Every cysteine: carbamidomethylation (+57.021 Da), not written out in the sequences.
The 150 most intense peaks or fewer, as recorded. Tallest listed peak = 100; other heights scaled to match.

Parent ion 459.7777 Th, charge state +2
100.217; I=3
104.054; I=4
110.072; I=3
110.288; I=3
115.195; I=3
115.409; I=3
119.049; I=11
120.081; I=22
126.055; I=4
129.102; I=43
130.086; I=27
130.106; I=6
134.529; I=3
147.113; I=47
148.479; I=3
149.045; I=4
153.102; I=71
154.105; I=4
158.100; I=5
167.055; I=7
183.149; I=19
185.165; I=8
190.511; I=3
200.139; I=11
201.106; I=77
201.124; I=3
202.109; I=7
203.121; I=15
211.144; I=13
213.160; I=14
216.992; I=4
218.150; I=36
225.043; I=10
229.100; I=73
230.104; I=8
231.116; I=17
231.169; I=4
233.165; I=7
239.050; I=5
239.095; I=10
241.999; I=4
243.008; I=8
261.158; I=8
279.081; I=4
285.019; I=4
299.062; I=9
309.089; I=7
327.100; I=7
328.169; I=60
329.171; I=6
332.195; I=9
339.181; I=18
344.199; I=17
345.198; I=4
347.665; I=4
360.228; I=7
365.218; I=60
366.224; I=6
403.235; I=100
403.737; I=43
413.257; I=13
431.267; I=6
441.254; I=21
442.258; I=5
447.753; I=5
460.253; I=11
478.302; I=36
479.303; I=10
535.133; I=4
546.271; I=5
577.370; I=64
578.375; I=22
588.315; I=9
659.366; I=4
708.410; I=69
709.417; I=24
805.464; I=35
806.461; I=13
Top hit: IPMVIFAK 0.99
Modified residues: none
Monoisotopic mass: 917.5408 Da
Share of listed intensity explained: 80%
Matched peaks:
y1+ +K	147.113
y2+ +A	218.150
y3+ +F	365.218
y4+ +I	478.302
y5+ +V	577.370
y6+ +M	708.410
y7+ +P	805.464
y7++	403.235
b2+ +IP	211.144
b4+ +MV	441.254
y1-H2O+	129.102
y1-NH3+	130.086
y2-H2O+	200.139
y2-NH3+	201.124
a2+	183.149
a4+	413.257
int(VI-CO)	185.165
int(PM-CO)	201.106
int(MV-CO)	203.121
int(VI)	213.160
int(PM)	229.100
int(MV)	231.116
int(IF-CO)	233.165
int(IF)	261.158
int(PMV)	328.169
int(IFA)	332.195
int(MVI)	344.199
int(VIF)	360.228
int(VIFA)	431.267
Imm-M	104.054
Imm-F	120.081
y1-H2O+ isotope	130.106
int(PM-CO) isotope	202.109
int(PM) isotope	230.104
int(PMV) isotope	329.171
y3+ isotope	366.224
y7++ isotope	403.737
b4+ isotope	442.258
y4+ isotope	479.303
y5+ isotope	578.375
y6+ isotope	709.417
y7+ isotope	806.461

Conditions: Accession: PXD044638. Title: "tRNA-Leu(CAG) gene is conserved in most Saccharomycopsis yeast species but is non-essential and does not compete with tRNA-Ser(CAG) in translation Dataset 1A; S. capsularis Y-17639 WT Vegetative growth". The biological source of the sample is Saccharomycopsis capsularis. Cells scraped from plates, lysed and digested with LysC/trypsin using Preomics iST kit, with or without iST column fractionation; C18 nanoLC (60 or 180 min gradient) on Q Exactive, data-dependent top-12 HCD. Enzyme used for proteolysis: trypsin. Peptides were fragmented with HCD and the spectra were recorded on Q Exactive.